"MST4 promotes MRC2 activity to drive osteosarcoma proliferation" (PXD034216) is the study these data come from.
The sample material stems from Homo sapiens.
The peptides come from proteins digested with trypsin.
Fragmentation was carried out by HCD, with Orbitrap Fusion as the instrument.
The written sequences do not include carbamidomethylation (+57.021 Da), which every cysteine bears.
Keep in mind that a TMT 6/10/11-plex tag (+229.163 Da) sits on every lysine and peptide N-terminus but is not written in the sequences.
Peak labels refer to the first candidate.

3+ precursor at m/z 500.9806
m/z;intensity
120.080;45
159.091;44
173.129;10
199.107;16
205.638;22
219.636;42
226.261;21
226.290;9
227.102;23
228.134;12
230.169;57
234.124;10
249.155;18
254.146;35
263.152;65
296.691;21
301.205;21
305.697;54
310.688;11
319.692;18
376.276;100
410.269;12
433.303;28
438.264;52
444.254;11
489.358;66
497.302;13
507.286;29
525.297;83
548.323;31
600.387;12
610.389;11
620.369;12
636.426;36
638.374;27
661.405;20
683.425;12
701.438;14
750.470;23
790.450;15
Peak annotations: 120.08 (imm(F)); 219.64 (b2^2); 228.13 (internal-LN); 230.17 (whole tag); 254.15 (b3-H2O^2); 263.15 (b3^2); 301.21 (b1); 310.69 (b4-H2O^2); 319.69 (b4^2); 376.28 (y1); 410.27 (a2); 438.26 (b2); 489.36 (y2); 497.30 (a3); 507.29 (b3-H2O); 525.30 (b3); 610.39 (a4); 620.37 (b4-H2O); 636.43 (y3); 638.37 (b4); 750.47 (y4)
Plausible peptides:
1) AHSILNFLK [0.99]
PTMs: only the fixed ones
Elemental formula: C65[13C]8H119N15[15N]2O16
Matched intensity: 66%
Bond coverage: 8 of 8
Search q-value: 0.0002
Source protein: Glutamate-rich protein 1 (ERICH1, Q86X53)
Taxon: Homo sapiens
Measured neutral mass: 1499.920 Da
Residues the ladder does not order: none